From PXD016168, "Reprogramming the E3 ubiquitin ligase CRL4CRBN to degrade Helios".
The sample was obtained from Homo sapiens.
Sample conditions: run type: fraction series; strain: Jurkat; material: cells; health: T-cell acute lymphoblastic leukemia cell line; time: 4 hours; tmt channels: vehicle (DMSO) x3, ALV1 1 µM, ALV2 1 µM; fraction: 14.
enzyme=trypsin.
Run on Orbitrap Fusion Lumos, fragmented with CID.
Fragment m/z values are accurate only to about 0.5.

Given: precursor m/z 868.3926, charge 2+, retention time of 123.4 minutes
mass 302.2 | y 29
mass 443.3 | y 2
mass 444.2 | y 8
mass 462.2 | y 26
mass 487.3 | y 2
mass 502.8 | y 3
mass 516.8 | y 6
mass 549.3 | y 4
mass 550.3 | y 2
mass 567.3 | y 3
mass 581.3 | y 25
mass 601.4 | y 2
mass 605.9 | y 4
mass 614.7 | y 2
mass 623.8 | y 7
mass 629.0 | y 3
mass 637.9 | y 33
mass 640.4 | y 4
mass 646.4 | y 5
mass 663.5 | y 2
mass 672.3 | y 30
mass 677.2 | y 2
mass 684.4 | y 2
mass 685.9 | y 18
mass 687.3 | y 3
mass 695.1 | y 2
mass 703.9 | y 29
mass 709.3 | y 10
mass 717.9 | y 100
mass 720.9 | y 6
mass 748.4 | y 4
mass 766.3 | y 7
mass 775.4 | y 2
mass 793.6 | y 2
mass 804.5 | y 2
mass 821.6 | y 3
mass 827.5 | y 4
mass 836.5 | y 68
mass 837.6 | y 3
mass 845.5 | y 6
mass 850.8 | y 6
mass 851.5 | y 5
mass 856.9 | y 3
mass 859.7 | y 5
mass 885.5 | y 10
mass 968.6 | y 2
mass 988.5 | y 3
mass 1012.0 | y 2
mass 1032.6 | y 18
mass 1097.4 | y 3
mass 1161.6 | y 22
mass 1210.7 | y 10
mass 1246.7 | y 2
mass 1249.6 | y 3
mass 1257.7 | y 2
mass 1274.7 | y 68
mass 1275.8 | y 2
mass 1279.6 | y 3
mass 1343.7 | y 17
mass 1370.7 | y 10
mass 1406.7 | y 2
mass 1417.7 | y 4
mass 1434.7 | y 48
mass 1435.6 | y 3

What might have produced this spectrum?
* [TMT6plex]-QENM[Oxidation]HFEIC[Carbamidomethyl]PW (prob. 99%)

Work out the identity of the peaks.
302.2 (y(2) +PW), 462.2 (y(3) +C[Carbamidomethyl]), 988.5 (y(7)), 1249.6 (y(9) +NM[Oxidation]), 487.3 (b(2) +[TMT6plex]-QE), 601.4 (b(3) +N), 748.4 (b(4) +M[Oxidation]), 885.5 (b(5) +H), 443.3 (b(5) 2+), 1032.6 (b(6) +F), 516.8 (b(6) 2+), 1161.6 (b(7) +E), 581.3 (b(7) 2+), 1274.7 (b(8) +I), 637.9 (b(8) 2+), 1434.7 (b(9) +C[Carbamidomethyl]), 717.9 (b(9) 2+), 444.2 (y(3)-H2O), 1257.7 (b(8)-NH3), 1417.7 (b(9)-NH3), 1246.7 (a(8)), 1275.8 (b(8) isotope), 1435.6 (b(9) isotope)

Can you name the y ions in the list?
y2, y3, y7 and y9.